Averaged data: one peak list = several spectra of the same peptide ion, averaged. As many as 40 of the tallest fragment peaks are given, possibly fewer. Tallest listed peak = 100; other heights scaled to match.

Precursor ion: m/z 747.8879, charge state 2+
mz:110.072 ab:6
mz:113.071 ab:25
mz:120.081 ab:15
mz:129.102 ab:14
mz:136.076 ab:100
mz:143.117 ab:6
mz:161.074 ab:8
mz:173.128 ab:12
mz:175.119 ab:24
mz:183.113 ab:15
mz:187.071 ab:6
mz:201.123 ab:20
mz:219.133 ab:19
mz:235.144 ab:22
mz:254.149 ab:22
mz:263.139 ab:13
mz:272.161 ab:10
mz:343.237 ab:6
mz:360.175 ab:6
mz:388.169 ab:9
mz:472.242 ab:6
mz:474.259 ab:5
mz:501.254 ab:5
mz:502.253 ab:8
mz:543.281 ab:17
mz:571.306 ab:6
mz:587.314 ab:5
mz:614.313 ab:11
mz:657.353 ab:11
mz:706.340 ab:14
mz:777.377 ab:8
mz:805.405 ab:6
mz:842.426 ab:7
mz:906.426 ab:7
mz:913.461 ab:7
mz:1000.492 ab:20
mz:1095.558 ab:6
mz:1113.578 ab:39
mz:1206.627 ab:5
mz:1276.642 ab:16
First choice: VTAVEAKEDGIYVT
Conf.: secure
PTMs: none
Chemical formula: C66H107N15O24
Matched intensity: 57%
Bond coverage: 7 of 13
Source protein: Dihydrolipoyl dehydrogenase (lpdA, P0A9P0)
Protein's organism: Escherichia coli
Fragment ions: [(219.133, "y2"), (201.123, "b2"), (272.161, "b3"), (571.306, "b6"), (472.242, "b9++"), (1000.492, "b10"), (1113.578, "b11"), (1276.642, "b12"), (183.113, "b2-H2O"), (254.149, "b3-H2O"), (1095.558, "b11-H2O"), (173.128, "a2"), (235.144, "internal YV-CO"), (263.139, "internal YV"), (136.076, "Y immonium")]

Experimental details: The material is from Escherichia coli. Fragmentation used: HCD.